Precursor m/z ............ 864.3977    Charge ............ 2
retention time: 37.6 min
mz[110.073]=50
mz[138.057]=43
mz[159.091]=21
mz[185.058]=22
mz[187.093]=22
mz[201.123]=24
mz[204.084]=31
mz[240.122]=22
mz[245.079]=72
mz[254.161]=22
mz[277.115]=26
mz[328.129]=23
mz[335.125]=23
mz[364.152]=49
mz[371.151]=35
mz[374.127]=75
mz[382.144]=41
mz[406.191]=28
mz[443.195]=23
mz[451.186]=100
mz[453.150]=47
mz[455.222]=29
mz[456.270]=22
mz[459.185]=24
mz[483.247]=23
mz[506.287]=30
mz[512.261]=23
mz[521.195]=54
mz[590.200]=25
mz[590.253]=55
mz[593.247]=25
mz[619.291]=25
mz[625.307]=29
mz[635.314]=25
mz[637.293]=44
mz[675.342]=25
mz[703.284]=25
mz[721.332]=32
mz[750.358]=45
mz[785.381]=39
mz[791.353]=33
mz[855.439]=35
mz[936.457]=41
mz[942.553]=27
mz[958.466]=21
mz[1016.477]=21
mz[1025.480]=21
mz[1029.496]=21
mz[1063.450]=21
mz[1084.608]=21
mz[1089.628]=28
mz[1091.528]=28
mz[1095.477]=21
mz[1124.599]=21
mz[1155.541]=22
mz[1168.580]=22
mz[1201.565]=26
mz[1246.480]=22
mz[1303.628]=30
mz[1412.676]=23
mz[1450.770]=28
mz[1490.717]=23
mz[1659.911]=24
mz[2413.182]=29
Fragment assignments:
| m/z | ion |
|---|---|
| 110.073 | imm. H |
| 245.079 | b2+ |
| 364.152 | int EFS |
| 374.127 | b3+ |
| 521.195 | b4+ |
| 590.200 | b5-H2O+ |
| 619.291 | y6-H2O+ |
| 637.293 | y6+ |
| 703.284 | b6-H2O+ |
| 721.332 | b6+ |
| 750.358 | y7+ |
| 936.457 | y9+ |
| 1091.528 | b10+ |
Best hit: (+42.01)-SDEFSLADALPEHSPA (90%)
Explained intensity: 28%; Backbone bonds with an ion: 7 of 15; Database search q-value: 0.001; Protein's organism: Homo sapiens; Neutral mass: 1726.781 Da

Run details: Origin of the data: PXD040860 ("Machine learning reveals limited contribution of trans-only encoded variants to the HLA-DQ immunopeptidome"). The sample under study is from Homo sapiens. Experimental condition: run type: fraction series; strain: IHW09043; material: HLA-homozygous B lymphoblastoid cells; medium: RPMI with 15% fetal bovine serum and sodium pyruvate; extract: HLA-DQ-bound peptides (SPVL3 antibody affinity eluate); fraction: RP-HPLC fraction 24. No protease was added before measurement. The experiment used TripleTOF 5600 as its mass spectrometer.